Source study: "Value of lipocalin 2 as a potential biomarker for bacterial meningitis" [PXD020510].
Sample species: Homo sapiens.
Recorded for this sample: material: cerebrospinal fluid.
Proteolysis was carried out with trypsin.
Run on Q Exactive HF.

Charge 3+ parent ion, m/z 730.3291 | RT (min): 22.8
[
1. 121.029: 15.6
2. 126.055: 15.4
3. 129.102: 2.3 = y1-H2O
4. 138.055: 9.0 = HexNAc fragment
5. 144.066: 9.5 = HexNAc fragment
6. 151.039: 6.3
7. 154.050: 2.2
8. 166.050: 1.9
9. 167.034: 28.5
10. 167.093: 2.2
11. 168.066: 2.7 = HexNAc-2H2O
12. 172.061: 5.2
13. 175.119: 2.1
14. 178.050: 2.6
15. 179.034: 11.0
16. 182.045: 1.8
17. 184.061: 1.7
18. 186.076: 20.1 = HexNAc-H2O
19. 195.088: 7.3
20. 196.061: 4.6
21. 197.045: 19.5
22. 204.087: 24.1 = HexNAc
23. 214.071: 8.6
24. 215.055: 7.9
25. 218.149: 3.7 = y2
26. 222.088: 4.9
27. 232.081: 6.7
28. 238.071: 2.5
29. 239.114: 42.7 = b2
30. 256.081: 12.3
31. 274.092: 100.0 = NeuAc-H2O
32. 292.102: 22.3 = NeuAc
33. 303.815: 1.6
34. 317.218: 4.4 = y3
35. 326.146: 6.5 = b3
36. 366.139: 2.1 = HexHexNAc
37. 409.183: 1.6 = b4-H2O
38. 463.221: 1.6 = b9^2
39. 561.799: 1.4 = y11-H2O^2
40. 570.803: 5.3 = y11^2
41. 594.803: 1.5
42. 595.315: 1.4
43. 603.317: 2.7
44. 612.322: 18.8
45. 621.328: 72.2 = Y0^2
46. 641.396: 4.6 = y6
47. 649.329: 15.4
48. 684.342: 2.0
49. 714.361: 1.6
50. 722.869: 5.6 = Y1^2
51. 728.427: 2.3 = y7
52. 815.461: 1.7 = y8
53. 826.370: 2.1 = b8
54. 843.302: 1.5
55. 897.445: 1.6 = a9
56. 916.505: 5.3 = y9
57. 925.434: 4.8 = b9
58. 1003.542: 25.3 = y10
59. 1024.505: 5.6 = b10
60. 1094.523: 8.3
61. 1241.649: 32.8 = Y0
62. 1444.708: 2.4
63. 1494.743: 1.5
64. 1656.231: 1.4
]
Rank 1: THSTSSPQVVAK + O-linked sugar of composition HexNAc1Hex1NeuAc2 (+947.323 Da) (site open) [90%]